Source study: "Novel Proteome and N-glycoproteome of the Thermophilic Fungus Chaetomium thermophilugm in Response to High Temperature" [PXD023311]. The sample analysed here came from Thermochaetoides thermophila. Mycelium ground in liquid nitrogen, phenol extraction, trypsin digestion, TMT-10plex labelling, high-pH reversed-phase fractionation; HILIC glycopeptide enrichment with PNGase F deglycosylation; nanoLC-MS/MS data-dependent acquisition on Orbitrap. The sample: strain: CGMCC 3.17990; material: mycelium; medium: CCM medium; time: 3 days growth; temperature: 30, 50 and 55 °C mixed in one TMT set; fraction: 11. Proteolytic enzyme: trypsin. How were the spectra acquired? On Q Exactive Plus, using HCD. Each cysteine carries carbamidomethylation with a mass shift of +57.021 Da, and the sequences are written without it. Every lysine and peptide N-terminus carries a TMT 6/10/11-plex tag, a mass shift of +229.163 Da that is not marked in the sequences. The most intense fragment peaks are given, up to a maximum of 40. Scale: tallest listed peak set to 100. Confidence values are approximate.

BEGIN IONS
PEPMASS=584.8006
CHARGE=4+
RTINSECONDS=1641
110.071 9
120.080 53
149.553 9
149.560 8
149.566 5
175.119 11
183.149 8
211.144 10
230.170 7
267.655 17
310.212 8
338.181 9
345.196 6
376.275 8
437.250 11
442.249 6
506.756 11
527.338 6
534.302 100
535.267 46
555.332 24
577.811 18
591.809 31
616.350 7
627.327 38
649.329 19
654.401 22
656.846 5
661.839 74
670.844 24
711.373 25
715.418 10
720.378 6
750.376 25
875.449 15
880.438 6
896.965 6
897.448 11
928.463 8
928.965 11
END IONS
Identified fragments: y1 at 175.119, y2 at 338.181, y3 at 437.250, y4 at 534.302, y4^2+ at 267.655, y5 at 649.329, y6 at 750.376, y7 at 897.448, b4 at 616.350, b5 at 715.418, b6 at 875.449, b7^2+ at 506.756, b8^2+ at 535.267, b9^2+ at 591.809, b10^2+ at 627.327, b11^2+ at 670.844, b12^2+ at 720.378, y16-H2O^2+ at 880.438, b11-H2O^2+ at 661.839, b12-H2O^2+ at 711.373, Imm-H at 110.071, Imm-F at 120.080, intact tag at 230.170
Top hit: VTEGVCHGIASVFTDPVYR
Reliability: high, 99%
Could also be: none
Theoretical neutral mass: 2335.1834 Da
Error: -4.3 ppm
Intensity explained: 77%
Cleavages seen: 15 of 18
Order taken from the database: V1-G4